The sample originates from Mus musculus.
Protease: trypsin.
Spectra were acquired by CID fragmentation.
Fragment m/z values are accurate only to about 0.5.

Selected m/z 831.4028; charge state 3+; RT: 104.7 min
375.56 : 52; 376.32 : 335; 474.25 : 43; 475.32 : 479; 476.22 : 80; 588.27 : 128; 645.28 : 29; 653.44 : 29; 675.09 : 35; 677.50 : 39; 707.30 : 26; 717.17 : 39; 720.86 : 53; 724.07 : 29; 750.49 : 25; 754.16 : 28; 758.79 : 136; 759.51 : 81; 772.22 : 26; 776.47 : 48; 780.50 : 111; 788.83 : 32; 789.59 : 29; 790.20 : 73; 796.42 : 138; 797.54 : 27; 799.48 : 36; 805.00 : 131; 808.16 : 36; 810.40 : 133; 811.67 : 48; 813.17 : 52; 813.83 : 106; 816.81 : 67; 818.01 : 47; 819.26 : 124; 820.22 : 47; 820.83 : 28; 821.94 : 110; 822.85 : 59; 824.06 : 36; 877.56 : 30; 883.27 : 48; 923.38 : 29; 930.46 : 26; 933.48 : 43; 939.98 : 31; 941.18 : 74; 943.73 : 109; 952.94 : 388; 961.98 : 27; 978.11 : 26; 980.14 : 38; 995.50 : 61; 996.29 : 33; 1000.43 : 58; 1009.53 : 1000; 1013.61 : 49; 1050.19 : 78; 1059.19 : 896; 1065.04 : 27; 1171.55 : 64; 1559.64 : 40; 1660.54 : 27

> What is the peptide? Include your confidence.
(tmt)-C(cam)FSTTDTEC(cam)DLTDEIVK(tmt) 0.99

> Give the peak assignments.
y1	376.32
y2	475.32
y3	588.27
y6	933.48
y11^2+	776.47
b8	1171.55
b11	1559.64
b11^2+	780.50
b12	1660.54
b14^2+	952.94
b15^2+	1009.53
b16^2+	1059.19
b4-H2O	707.30
b6-H2O	923.38
b12-H2O^2+	821.94
b14-H2O^2+	943.73
b15-H2O^2+	1000.43
y2 isotope	476.22

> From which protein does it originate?
Tissue factor (F3, P20352), residues 75 to 91.